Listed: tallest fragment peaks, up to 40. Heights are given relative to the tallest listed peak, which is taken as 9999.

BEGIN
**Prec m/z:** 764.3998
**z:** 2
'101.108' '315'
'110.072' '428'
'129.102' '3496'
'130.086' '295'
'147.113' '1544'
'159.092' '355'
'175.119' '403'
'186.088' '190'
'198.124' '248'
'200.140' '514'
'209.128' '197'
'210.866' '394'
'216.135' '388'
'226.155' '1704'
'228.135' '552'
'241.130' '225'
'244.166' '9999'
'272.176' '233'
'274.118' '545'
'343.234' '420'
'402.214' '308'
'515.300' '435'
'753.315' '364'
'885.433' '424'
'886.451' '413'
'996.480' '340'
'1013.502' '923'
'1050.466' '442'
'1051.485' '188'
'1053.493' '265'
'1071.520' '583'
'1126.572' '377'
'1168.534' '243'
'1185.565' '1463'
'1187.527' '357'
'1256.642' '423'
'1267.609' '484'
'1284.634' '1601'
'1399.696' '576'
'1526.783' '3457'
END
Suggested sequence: KSWLQNENANVPK
Match probability: 0.99
Mods: none | Formula: C67H106N20O21 | Matched intensity: 74% | Backbone bonds with an ion: 8 of 12 | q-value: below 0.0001 | Measured neutral mass: 1526.785 Da | Order taken from the database: Q5-A9
Fragment annotation: y2 (244.166) | y1-H2O (129.102) | y2-H2O (226.155) | b11 (1284.634) | y1 (147.113) | b10 (1185.565) | y9 (1013.502) | b9 (1071.520) | y12 (1399.696) | internal-SW (274.118) | b11-NH3 (1267.609) | b4 (515.300) | a11 (1256.642) | y3 (343.234) | b2 (216.135) | imm W (159.092) | y9-NH3 (996.480) | a1 (101.108) | b3 (402.214) | y1-NH3 (130.086) | b2-H2O (198.124) | b10-NH3 (1168.534) | internal-NA (186.088)

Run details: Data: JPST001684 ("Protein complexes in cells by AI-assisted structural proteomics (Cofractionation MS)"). The biological material was derived from Bacillus subtilis subsp. subtilis str. 168. Experimental condition: strain: 168. Proteolysis was carried out with trypsin. Note that the instrument was Q Exactive.